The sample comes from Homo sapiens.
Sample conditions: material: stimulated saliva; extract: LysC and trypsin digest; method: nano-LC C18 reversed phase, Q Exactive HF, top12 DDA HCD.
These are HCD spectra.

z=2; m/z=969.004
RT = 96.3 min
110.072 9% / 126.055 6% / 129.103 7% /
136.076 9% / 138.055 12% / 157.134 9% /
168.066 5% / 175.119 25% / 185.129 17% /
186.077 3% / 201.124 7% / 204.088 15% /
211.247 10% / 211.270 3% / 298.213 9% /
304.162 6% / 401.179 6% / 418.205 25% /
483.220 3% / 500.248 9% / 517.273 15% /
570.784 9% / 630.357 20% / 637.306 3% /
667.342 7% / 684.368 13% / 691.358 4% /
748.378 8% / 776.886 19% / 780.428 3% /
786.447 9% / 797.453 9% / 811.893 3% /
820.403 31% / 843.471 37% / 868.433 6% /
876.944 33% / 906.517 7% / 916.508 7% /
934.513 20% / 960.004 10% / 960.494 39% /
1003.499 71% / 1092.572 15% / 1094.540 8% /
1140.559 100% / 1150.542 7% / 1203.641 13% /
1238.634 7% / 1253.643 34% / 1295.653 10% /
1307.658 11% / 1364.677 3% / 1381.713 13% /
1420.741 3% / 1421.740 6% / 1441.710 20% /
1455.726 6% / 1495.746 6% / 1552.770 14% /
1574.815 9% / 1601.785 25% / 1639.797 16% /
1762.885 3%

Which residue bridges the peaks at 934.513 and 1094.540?
For a gap of 160.027, the match is cysteine (C) with carbamidomethylation, with residue mass 160.031.

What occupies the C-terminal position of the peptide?
Arginine, i.e. R.

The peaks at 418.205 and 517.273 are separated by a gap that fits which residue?
Observed 99.068, residue mass 99.068, matched to valine (V).

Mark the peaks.
175.119 is y(1), 304.162 is y(2), 418.205 is y(3), 517.273 is y(4), 630.357 is y(5), 786.447 is y(7), 843.471 is y(8), 1003.499 is y(9), 1140.559 is y(10), 570.784 is y(10)++, 1253.643 is y(11), 1381.713 is y(12), 691.358 is y(12)++, 1495.746 is y(13), 748.378 is y(13)++, 1552.770 is y(14), 776.886 is y(14)++, 1639.797 is y(15), 820.403 is y(15)++, 876.944 is y(16)++, 185.129 is b(2), 298.213 is b(3), 684.368 is b(7), 797.453 is b(8), 934.513 is b(9), 1094.540 is b(10), 1307.658 is b(13), 1420.741 is b(14), 1762.885 is b(17), 401.179 is y(3)-NH3, 500.248 is y(4)-NH3, 1364.677 is y(12)-NH3, 811.893 is y(15)-NH3++, 868.433 is y(16)-NH3++, 667.342 is b(7)-NH3, 780.428 is b(8)-NH3, 916.508 is b(9)-H2O, 157.134 is a(2), 906.517 is a(9), 960.004 is parent-H2O++, 960.494 is parent-NH3++, 201.124 is int. LS, 110.072 is immonium H

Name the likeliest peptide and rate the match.
ALLSGNQLHC[Carbamidomethyl]GGVLVNER
P(correct): 99%

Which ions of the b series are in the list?
b2, b3, b7, b8, b9, b10, b13, b14 and b17.